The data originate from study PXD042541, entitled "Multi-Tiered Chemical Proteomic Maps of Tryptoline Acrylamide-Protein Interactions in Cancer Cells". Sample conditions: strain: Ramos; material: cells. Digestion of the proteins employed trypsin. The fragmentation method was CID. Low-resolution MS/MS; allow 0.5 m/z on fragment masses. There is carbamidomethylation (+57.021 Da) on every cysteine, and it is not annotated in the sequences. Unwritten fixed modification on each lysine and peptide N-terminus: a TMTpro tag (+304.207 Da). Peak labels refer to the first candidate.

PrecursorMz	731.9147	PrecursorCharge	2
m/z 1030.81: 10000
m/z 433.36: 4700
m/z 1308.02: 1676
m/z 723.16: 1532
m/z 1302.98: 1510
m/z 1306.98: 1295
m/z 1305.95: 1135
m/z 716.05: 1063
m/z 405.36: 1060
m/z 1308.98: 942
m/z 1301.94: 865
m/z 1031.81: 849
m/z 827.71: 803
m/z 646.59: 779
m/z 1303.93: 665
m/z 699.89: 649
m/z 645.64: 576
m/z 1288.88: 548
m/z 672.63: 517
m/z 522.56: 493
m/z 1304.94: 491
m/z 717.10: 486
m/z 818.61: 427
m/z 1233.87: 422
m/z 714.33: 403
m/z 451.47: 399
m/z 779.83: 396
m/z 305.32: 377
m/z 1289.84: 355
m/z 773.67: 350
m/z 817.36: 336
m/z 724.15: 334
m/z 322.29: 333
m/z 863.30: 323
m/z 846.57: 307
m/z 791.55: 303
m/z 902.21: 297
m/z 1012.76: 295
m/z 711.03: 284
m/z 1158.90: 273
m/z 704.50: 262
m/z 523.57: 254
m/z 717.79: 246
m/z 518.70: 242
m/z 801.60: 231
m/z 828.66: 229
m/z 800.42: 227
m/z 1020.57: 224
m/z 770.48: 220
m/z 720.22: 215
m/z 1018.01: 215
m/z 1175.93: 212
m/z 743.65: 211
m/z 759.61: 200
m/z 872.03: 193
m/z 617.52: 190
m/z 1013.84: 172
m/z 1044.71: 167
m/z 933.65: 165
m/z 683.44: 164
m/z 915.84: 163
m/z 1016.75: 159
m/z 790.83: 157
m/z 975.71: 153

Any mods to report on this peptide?
No modifications to list.

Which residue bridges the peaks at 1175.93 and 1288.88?
Observed 112.95, residue mass 113.08, matched to leucine or isoleucine (L/I).

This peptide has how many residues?
It contains 11 residues.

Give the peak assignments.
672.63 y6
846.57 y8 +SS
1030.81 y10 +PS
433.36 b1 +Q
617.52 b3 +PS
704.50 b4 +S
791.55 b5 +S
975.71 b7 +PS
1175.93 b9 +SI
1288.88 b10 +I
1012.76 y10-H2O
773.67 b5-H2O
1044.71 b8-H2O
1158.90 b9-NH3
405.36 a1
723.16 p-H2O++
1013.84 y10-H2O M+1
1031.81 y10 M+1
1289.84 b10 M+1

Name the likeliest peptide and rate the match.
QPSSSPSSIIR (high, 99%)

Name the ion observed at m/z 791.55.
Identity of m/z 791.55: b5 - the first 5 residues (QPSSS), charge 1+.